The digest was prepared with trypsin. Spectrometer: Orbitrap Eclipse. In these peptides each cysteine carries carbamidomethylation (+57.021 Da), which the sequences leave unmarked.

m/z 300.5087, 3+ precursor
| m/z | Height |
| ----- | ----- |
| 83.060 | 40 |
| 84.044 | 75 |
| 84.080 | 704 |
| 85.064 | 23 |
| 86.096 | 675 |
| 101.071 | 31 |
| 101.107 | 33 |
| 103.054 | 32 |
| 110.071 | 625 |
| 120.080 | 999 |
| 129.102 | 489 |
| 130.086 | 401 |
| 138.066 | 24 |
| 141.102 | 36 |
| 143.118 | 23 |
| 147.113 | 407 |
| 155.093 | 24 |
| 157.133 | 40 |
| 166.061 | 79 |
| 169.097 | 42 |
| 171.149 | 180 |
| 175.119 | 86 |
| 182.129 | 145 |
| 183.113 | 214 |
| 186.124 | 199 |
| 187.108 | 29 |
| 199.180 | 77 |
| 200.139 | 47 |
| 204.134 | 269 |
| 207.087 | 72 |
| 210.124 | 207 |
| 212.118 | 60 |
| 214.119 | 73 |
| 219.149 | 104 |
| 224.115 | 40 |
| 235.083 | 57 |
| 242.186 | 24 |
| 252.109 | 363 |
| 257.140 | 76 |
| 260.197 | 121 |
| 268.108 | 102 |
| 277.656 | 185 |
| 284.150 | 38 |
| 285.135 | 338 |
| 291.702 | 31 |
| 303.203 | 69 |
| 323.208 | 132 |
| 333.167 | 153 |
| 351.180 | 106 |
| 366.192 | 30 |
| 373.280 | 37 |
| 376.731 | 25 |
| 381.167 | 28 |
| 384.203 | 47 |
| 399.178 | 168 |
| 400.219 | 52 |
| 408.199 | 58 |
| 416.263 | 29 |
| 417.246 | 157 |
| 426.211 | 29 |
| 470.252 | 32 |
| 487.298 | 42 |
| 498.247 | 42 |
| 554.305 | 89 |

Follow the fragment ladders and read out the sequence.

The neutral mass of the precursor (m/z 300.5087, 3+) is 898.504 Da.

The y ions, taken from the C-terminus, build up from water plus a proton (19.018):
y1 147.113: +128.095 = K
y2 204.134: +57.021 = G
y3 303.203: +99.069 = V
y4 417.246: +114.043 = N
y5 554.305: +137.059 = H
Whole peptide (MH+) minus the last y ion: 345.21 = an unresolved gap

Reading, N- to C-terminus: (345.21 Da)HNVGK (unresolved stretches are given as masses).

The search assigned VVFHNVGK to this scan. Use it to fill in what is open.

345.21 = VVF (calculated 345.205)
Whole peptide: calculated 898.502 Da, measured 898.504.

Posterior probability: 99%
Annotated peaks: 147.113 y_1 +K; 204.134 y_2 +G; 303.203 y_3 +V; 417.246 y_4 +N; 554.305 y_5 +H; 277.656 y_5++; 129.102 y_1-H2O; 130.086 y_1-NH3; 186.124 y_2-H2O; 187.108 y_2-NH3; 400.219 y_4-NH3; 171.149 a_2; 351.180 int(HNV); 384.203 int(VFH); 399.178 int(FHN); 408.199 int(HNVG); 498.247 int(VFHN); 84.080 imm K-NH3; 101.107 imm K; 110.071 imm H; 120.080 imm F